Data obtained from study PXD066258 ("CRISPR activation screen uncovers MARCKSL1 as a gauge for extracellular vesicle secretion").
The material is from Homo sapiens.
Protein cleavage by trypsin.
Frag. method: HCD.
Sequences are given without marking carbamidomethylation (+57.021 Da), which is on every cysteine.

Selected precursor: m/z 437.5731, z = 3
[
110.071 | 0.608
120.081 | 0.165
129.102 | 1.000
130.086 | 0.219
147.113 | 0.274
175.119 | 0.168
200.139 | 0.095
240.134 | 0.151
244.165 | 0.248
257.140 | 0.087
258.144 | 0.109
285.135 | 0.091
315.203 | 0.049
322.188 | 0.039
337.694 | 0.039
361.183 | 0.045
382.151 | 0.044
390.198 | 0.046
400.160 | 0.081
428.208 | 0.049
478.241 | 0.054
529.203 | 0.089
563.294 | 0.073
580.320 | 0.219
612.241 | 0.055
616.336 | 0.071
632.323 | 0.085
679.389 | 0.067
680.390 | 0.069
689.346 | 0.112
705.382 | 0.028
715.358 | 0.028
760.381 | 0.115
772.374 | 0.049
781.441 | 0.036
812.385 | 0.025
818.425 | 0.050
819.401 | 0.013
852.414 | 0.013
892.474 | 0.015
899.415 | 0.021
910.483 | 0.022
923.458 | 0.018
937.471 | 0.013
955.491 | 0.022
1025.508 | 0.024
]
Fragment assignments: 147.113 y1 +K, 632.323 y5, 818.425 y7 +SV, 955.491 y8 +H, 478.241 y8(2+), 580.320 b5, 679.389 b6 +V, 923.458 b8 +DE, 129.102 y1-H2O, 130.086 y1-NH3, 258.144 y2-NH3, 937.471 y8-H2O, 563.294 b5-NH3, 200.139 a2, 110.071 imm(H)
Possible peptides:
  NLKHSVDELQK - confident
Formula: C56H95N17O19 | Monoisotopic mass: 1309.6990 Da | Mass error: -1.2 ppm | Cleavages seen: 6 of 10 | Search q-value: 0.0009 | Protein: Shootin-1 (SHTN1, A0MZ66) | Residues: 333-343 | Taxon: Homo sapiens | Measured neutral mass: 1309.697 Da | Order taken from the database: N1-K3, D7-E8, L9-Q10